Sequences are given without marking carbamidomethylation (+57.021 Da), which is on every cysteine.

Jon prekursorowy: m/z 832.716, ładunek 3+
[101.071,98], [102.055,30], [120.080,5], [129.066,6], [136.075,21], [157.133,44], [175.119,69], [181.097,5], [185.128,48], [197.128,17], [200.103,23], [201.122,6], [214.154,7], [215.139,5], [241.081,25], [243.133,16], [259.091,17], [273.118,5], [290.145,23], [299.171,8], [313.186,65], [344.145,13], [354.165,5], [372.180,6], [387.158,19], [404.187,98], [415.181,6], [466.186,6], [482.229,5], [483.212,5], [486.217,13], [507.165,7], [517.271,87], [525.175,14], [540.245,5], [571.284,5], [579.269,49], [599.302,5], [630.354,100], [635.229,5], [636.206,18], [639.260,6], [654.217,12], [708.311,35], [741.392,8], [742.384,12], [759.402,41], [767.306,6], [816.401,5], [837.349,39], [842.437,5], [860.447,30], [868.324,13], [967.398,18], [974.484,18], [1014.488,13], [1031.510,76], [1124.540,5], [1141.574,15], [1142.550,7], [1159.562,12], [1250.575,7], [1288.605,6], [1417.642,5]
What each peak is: y1 175.119; y2 290.145; y3 404.187; y4 517.271; y5 630.354; y6 759.402; y7 860.447; y8 974.484; y9 1031.510; y10 1159.562; y11 1288.605; y12 1417.642; b2 185.128; b3 313.186; b5 579.269; b6 708.311; b7 837.349; y2-NH3 273.118; y3-NH3 387.158; y6-H2O 741.392; y7-H2O 842.437; y9-NH3 1014.488; y10-NH3 1142.550; y10-H2O 2+ 571.284; a2 157.133; internal AQ 200.103; internal EL-CO 215.139; internal EE-H2O 241.081; internal EL 243.133; internal EE 259.091; internal AQLE[+23.9581] 466.186; internal LE[+23.9581]EE 525.175; imm. Q 101.071; imm. E 102.055
Ranked matches: {"IAQLEEELEEEQGNTELINDR with an aluminium ion in place of three protons (+23.958 Da); the site is not settled": "90%"}
Measured neutral mass: 2495.126 Da

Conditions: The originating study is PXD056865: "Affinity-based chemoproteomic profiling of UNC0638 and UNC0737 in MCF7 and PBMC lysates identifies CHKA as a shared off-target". Sample from Homo sapiens. Conditions of this sample: strain: peripheral blood mononuclear cells; material: whole cell lysate; extract: affinity pull-down on immobilised UNC0965 (biotinylated UNC0638). The protease here was trypsin. Instrument: Q Exactive. Fragment m/z values are singly charged equivalents where a charge could be assigned, and as recorded otherwise.